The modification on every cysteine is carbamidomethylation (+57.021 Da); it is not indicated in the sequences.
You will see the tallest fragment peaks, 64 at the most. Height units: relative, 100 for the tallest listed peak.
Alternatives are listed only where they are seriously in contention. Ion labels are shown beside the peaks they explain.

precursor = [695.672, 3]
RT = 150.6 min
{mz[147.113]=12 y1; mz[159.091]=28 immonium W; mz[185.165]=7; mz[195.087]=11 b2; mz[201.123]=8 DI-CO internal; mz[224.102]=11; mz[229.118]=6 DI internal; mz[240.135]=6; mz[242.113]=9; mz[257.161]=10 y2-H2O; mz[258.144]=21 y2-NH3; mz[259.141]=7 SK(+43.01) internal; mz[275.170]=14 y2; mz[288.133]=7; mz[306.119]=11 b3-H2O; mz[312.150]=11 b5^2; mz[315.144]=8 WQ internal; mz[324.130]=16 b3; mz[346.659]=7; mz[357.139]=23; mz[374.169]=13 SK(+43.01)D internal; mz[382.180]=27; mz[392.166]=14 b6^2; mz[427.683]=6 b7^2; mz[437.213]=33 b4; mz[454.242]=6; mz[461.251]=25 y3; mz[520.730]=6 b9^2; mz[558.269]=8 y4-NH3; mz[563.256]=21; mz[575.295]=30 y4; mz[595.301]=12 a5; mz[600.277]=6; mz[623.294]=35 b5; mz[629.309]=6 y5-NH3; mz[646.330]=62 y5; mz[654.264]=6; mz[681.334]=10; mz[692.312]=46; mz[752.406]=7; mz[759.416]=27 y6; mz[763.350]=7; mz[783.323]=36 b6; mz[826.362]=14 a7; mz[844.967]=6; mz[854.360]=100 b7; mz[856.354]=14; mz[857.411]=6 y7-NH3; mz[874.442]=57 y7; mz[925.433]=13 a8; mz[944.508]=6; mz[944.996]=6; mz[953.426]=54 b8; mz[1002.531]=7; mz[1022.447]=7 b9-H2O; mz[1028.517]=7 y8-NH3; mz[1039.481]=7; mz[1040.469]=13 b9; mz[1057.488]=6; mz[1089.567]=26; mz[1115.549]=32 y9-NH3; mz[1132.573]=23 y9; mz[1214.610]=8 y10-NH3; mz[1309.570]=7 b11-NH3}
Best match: HGELWCAVSK(+43.01)DIANWQK
Confidence: almost certain
Lower-ranked matches: none
Formula: C92H137N27O27S; Intensity explained: 74%; Bonds covered: 15 of 16; Protein: Pre-mRNA-processing factor 6 (PRPF6, O94906); Location: 908-924; Observed mass: 2083.994 Da; Order not shown by the fragments: H1-G2

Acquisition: Sample from Homo sapiens. The sample: strain: LoVo. Proteolysis was carried out with trypsin. Tandem mass spectra were obtained by HCD.